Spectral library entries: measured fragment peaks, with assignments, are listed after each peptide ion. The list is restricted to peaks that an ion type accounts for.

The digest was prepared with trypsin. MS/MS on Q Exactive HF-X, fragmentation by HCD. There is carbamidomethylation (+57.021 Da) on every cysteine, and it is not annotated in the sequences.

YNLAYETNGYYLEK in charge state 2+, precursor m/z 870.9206
{129.104, 3}[y(1)-H2O] {136.077, 47}[imm Y] {147.115, 6}[y(1)] {200.142, 4}[int NL-CO] {207.116, 3}[int AY-CO] {228.138, 8}[int NL]
{235.111, 3}[int AY] {250.123, 7}[a(2)] {258.148, 4}[y(2)-H2O] {261.090, 10}[b(2)-NH3] {276.160, 6}[y(2)] {278.117, 100}[b(2)]
{293.116, 3}[int YE] {299.175, 10}[int NLA] {389.244, 8}[y(3)] {391.206, 38}[b(3)] {444.228, 4}[b(4)-H2O] {445.216, 8}[b(4)-NH3]
{462.240, 14}[b(4)] {552.311, 13}[y(4)] {715.378, 3}[y(5)] {772.398, 8}[y(6)] {886.441, 9}[y(7)] {987.491, 20}[y(8)]
{1098.520, 4}[y(9)-H2O] {1116.535, 26}[y(9)] {1279.600, 41}[y(10)] {1350.641, 25}[y(11)] {1463.726, 9}[y(12)]
Reliability: 0.99

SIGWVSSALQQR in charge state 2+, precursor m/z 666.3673
{157.135, 4}[int AL-CO] {159.094, 40}[imm W] {173.131, 65}[a(2)] {175.121, 11}[y(1)] {185.131, 6}[int AL] {201.126, 23}[b(2)]
{216.117, 21}[int GW-CO] {244.111, 40}[int GW] {258.150, 10}[b(3)] {286.155, 4}[y(2)-NH3] {303.181, 9}[y(2)] {343.181, 7}[int GWV]
{416.235, 23}[a(4)] {426.218, 3}[b(4)-H2O] {430.215, 3}[int GWVS] {431.241, 11}[y(3)] {444.230, 16}[b(4)] {515.305, 5}[a(5)]
{543.300, 6}[b(5)] {544.327, 12}[y(4)] {615.366, 11}[y(5)] {702.399, 22}[y(6)] {789.431, 100}[y(7)] {888.501, 72}[y(8)]
{1074.581, 6}[y(9)] {1131.605, 38}[y(10)]
Reliability: 0.99

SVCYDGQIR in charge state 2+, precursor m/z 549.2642
{133.045, 43}[imm C(cam)] {136.078, 17}[imm Y] {159.115, 100}[a(2)] {175.121, 20}[y(1)] {187.110, 22}[b(2)] {347.143, 11}[b(3)]
{447.207, 9}[y(7)-H2O^2] {447.703, 7}[y(7)-NH3^2] {456.210, 12}[y(7)^2] {473.290, 41}[y(4)] {588.318, 51}[y(5)] {751.384, 52}[y(6)]
{911.416, 76}[y(7)]
Reliability: 0.99

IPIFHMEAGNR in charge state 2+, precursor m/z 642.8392
{102.057, 8}[imm E] {110.073, 12}[imm H] {120.083, 22}[imm F] {175.121, 19}[y(1)] {183.152, 36}[a(2)] {211.147, 50}[b(2)]
{324.233, 11}[b(3)] {358.217, 12}[int PIF] {407.691, 24}[y(7)^2] {417.230, 11}[y(4)] {481.225, 29}[y(8)^2] {537.769, 11}[y(9)^2]
{546.271, 16}[y(5)] {586.293, 100}[y(10)^2] {677.312, 40}[y(6)] {814.366, 42}[y(7)] {961.443, 46}[y(8)] {1074.530, 23}[y(9)]
{1171.592, 11}[y(10)]
Reliability: 0.99

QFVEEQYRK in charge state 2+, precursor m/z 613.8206
{101.073, 8}[a(1)] {120.083, 9}[imm F] {129.104, 30}[y(1)-H2O] {130.088, 7}[y(1)-NH3] {136.077, 10}[imm Y] {147.115, 19}[y(1)]
{248.143, 25}[a(2)] {258.127, 12}[b(2)-H2O] {276.139, 17}[b(2)] {358.179, 13}[b(3)-NH3] {375.205, 7}[b(3)] {426.721, 7}[y(6)^2]
{466.282, 7}[y(3)] {476.253, 11}[y(7)^2] {540.768, 19}[b(8)^2] {541.278, 9}[y(8)-NH3^2] {549.788, 7}[y(8)^2] {594.339, 14}[y(4)]
{604.815, 89}[parent-H2O^2] {605.311, 100}[parent-NH3^2] {723.391, 23}[y(5)] {835.414, 7}[y(6)-NH3] {852.434, 41}[y(6)] {951.500, 37}[y(7)]
Reliability: 0.99